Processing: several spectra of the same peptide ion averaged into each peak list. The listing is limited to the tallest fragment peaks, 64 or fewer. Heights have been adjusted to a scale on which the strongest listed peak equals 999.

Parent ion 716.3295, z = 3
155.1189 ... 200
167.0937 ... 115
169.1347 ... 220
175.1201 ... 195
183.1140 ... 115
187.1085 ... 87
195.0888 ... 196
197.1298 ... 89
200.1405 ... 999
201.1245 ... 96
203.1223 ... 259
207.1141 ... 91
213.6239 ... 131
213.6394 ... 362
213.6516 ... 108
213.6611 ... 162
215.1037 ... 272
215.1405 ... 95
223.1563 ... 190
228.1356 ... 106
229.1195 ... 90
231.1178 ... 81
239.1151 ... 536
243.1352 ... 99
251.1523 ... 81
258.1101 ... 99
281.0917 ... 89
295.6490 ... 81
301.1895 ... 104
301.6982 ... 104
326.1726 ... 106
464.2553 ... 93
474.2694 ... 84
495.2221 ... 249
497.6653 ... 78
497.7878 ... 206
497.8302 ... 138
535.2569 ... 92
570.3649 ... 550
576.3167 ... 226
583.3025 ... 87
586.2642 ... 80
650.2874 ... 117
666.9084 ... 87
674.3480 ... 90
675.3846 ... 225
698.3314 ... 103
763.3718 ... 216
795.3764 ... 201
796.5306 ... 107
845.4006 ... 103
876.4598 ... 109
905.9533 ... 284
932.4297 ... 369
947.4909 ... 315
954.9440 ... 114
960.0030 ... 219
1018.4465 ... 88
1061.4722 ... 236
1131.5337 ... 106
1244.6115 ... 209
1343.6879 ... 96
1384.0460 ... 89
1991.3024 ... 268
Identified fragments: y5 = 535.2569; y6 = 650.2874; y7 = 763.3718; y8 = 876.4598; y9 = 947.4909; y16 2+ = 954.9440; b2 = 239.1151; y12-H2O 2+ = 698.3314; y16-H3PO4 2+ = 905.9533; b8-H3PO4 2+ = 495.2221; internal-EAG = 258.1101
Best match: THHSRDS[Phospho]WLALLDEAGMK (about even) / THHS[Phospho]RDSWLALLDEAGMK (less likely)
Protein's organism: Escherichia coli

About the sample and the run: Sample species: Escherichia coli. Tandem mass spectra were obtained by HCD.